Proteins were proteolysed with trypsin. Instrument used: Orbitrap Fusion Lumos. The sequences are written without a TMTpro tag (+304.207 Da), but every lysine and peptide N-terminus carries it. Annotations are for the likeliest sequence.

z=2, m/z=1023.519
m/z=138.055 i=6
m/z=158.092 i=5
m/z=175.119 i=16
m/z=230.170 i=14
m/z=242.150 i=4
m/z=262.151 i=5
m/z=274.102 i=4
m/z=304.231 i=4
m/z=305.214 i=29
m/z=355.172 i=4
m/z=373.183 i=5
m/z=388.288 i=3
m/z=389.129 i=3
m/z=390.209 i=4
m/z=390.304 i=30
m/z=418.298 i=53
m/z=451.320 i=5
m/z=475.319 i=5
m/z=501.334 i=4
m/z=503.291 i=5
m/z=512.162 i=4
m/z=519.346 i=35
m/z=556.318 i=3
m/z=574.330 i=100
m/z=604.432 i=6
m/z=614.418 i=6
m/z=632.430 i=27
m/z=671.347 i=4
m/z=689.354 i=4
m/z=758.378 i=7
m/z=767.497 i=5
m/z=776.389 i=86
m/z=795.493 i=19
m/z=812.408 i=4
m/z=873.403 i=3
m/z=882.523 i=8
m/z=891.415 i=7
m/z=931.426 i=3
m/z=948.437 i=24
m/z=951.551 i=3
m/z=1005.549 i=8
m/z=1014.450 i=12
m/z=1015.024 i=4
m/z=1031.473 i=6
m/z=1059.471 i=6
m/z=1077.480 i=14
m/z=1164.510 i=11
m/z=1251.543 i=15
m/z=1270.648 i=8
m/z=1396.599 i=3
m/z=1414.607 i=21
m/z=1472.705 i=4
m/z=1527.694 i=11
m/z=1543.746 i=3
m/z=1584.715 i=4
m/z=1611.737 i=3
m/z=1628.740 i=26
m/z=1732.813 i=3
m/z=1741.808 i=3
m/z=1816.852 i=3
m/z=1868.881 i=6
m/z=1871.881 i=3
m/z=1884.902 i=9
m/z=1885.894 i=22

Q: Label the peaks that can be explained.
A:
y1: 175.119
y2: 262.151
y3: 390.209
y4: 503.291
y5: 574.330
y6: 689.354
y7: 776.389
y8: 891.415
y9: 948.437
y10: 1077.480
y11: 1164.510
y12: 1251.543
y13: 1414.607
y14: 1527.694
y15: 1628.740
b1: 418.298
b2: 519.346
b3: 632.430
b4: 795.493
b5: 882.523
b9: 1270.648
b11: 1472.705
b12: 1543.746
y1-NH3: 158.092
y3-NH3: 373.183
y5-H2O: 556.318
y6-H2O: 671.347
y7-H2O: 758.378
y8-H2O: 873.403
y10-H2O: 1059.471
y13-H2O: 1396.599
b2-H2O: 501.334
b3-H2O: 614.418
b6-H2O: 951.551
a1: 390.304
a3: 604.432
a4: 767.497
LQ internal: 242.150
SQ(deam)G internal: 274.102
SQ(deam)GD internal: 389.129
intact tag: 305.214

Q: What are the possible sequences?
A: ITLYSSQ(deam)GDSDALQSR, 99%

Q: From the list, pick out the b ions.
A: b1, b2, b3, b4, b5, b9, b11 and b12.